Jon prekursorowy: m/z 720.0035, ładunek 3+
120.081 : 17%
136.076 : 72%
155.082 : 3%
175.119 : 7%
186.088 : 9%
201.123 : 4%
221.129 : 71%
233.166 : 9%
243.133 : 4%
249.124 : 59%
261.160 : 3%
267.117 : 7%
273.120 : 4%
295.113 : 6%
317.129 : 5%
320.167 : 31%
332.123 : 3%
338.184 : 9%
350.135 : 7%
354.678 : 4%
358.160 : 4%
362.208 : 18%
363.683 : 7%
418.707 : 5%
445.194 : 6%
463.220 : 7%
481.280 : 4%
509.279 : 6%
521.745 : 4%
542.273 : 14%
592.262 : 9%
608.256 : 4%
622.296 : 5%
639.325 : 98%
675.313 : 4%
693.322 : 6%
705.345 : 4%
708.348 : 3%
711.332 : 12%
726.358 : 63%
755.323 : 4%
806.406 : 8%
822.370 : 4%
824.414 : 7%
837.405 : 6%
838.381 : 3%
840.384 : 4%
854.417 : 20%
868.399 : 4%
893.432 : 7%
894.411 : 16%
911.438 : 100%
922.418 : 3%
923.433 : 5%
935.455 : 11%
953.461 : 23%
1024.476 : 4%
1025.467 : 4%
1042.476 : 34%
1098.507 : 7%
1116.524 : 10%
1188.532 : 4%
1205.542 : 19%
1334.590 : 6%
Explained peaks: immonium F 120.081 | immonium Y 136.076 | int(PG) 155.082 | y1 175.119 | int(GQ) 186.088 | a2 221.129 | int(FI-CO) 233.166 | int(LE) 243.133 | b2 249.124 | int(FI) 261.160 | int(YM-CO) 267.117 | int(GQS) 273.120 | int(YM) 295.113 | int(MGQ) 317.129 | y5++ 320.167 | int(FSD-H2O) 332.123 | y2 338.184 | int(FSD) 350.135 | y6-H2O++ 354.678 | int(DLE) 358.160 | b3 362.208 | y6++ 363.683 | y7-H2O++ 418.707 | int(SDLE) 445.194 | int(IFSD) 463.220 | a4 481.280 | b4 509.279 | y9++ 521.745 | y4 542.273 | y5-NH3 622.296 | y5 639.325 | b6-H2O 693.322 | y6-H2O 708.348 | b6 711.332 | y6 726.358 | b7-H2O 806.406 | b7 824.414 | y7 854.417 | y8-H2O 893.432 | y8-NH3 894.411 | y8 911.438 | b8-H2O 935.455 | b8 953.461 | y9-H2O 1024.476 | y9 1042.476 | b9-H2O 1098.507 | b9 1116.524 | y10 1205.542 | y11 1334.590
Possible identities:
- TFIFSDLEYMGQSPGFYR: confident, 99%
PTMs: none
Molecular formula: C101H140N22O29S
Monoisotopic mass: 2156.9877 Da
Share of listed intensity explained: 93%
Protein match: Tryptophan--tRNA ligase, cytoplasmic (Wars1, P32921)
Protein's organism: Mus musculus
Residues whose order the peaks leave open: T1-F2, S5-D6, G15-F16

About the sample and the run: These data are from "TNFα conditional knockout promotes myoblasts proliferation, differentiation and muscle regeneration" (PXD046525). The biological source of the sample is Mus musculus. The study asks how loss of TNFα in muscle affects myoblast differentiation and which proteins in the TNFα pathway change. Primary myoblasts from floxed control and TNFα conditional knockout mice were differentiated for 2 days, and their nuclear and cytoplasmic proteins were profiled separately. Sample details: material: primary myoblasts; genotype: floxed control (Tnf flox); time: 2 days differentiation; extract: cytoplasmic protein fraction. The peptides result from digestion with trypsin. Fragment spectra were generated by HCD and measured on Orbitrap Exploris 480.